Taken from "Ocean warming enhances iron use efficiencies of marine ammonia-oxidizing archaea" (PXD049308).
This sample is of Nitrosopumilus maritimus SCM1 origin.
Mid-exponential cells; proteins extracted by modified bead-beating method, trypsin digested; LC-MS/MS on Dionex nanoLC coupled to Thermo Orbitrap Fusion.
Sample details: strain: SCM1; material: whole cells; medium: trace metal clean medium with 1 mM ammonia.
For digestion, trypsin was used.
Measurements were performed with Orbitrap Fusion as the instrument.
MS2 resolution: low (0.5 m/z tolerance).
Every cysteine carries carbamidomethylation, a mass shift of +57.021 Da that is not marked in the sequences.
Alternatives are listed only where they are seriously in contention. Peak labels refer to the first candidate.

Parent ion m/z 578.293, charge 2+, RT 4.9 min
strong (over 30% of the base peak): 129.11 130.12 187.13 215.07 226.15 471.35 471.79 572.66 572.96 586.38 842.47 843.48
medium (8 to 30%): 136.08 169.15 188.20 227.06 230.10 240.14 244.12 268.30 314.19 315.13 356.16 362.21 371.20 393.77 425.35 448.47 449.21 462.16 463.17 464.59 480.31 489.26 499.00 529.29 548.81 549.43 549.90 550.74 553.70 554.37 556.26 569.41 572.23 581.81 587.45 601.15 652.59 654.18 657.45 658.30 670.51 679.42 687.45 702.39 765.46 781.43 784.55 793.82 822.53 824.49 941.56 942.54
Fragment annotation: y5 = 449.21; y6 = 586.38; y7 = 657.45; y9 = 842.47; y10 = 941.56; b2 = 215.07; b3 = 314.19; b4 = 371.20; y1-H2O = 129.11; y9-H2O = 824.49; a2 = 187.13; a7 = 679.42; y10++ or a5 = 471.35; precursor-H2O++ = 569.41; y9 isotope = 843.48
Candidates, best first: {"DVVGQAHTGSGK": 0.99}
Elemental formula: C47H78N16O18 | Calculated mass: 1154.5680 Da | Bond coverage: 6 of 11 | Order taken from the database: D1-V2, T8-K12